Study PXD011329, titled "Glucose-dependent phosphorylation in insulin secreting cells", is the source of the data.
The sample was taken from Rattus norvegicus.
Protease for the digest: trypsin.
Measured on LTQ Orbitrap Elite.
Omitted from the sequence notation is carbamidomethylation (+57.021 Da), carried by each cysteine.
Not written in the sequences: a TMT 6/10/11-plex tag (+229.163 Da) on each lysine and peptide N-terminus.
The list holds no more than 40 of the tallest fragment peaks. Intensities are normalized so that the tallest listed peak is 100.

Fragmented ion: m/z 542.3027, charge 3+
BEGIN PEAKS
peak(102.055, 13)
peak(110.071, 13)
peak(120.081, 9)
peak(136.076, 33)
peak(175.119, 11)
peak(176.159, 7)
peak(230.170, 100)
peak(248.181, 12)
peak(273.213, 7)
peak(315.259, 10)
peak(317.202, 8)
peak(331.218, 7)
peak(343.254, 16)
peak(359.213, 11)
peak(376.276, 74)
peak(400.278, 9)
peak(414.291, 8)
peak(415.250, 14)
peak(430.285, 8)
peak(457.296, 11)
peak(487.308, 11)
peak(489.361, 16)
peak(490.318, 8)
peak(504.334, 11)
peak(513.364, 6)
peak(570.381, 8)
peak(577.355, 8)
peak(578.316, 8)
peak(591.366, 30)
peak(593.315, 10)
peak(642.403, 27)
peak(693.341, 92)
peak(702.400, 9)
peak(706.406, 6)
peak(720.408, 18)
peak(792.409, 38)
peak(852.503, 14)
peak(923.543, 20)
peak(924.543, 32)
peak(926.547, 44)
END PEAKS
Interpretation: ANYDVLESQK
Certainty: high, 99%
Close rivals: none
Modifications: only the fixed ones
Chemical formula: C66[13C]8H119N15[15N]2O23
Explained intensity: 57%
Cleavages seen: 8 of 9
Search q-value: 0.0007
Protein: 26S proteasome non-ATPase regulatory subunit 9 (Psmd9, Q9WTV5)
Protein positions: 39-48
Measured neutral mass: 1623.886 Da
Residues the ladder does not order: A1-N2
Fragment annotation: 230.170: whole tag, 693.341: b4+, 376.276: y1+, 792.409: b5+, 136.076: imm. Y, 591.366: y3+, 720.408: y4+, 415.250: b2+, 102.055: imm. E, 504.334: y2+, 487.308: y2-NH3+, 702.400: y4-H2O+, 578.316: b3+, 273.213: a1+